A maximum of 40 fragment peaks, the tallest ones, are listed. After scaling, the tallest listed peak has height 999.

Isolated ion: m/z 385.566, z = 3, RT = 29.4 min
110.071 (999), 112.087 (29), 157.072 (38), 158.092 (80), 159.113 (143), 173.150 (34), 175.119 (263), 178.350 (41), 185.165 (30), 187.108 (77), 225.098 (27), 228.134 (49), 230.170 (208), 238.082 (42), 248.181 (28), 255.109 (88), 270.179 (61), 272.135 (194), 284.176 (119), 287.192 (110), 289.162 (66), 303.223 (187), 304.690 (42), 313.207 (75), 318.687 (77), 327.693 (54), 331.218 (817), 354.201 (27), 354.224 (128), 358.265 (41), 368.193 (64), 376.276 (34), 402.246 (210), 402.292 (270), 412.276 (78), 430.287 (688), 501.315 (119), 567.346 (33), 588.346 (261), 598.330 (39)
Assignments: y1 (175.119) | y2 (289.162) | y3 (402.246) | y4 (501.315) | y5 (588.346) | b1 (331.218) | b2 (430.287) | b3 (567.346) | b3 2+ (284.176) | b4 2+ (327.693) | y1-NH3 (158.092) | y2-NH3 (272.135) | y6-H2O 2+ (354.201) | b2-H2O (412.276) | b4-H2O 2+ (318.687) | a1 (303.223) | a2 (402.292) | internal SV-CO (159.113) | internal SV (187.108) | internal HS (225.098) | internal IN (228.134) | immonium H (110.071) | immonium R-NH3 (112.087) | cleaved tag (230.170)
ID: (tmt)-TVHSVINR
Reliability: fairly confident
Close rivals: (tmt)-TVHSVLNR (doubtful)
Leucine and isoleucine cannot be told apart here.
PTMs: a TMT 6/10/11-plex tag on the N-terminus; Monoisotopic mass: 1153.6770 Da; Explained intensity: 85%; Neutral mass: 1153.676 Da; Residues whose order the peaks leave open: none

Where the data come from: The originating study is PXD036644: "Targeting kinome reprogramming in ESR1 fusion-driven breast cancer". The study's record names Homo sapiens and Mus musculus. The sample: material: patient-derived xenograft tumor; clinical group: ER-positive breast cancer; fraction: 05. The protein sample was treated with trypsin for digestion. Instrument: LTQ Orbitrap, HCD.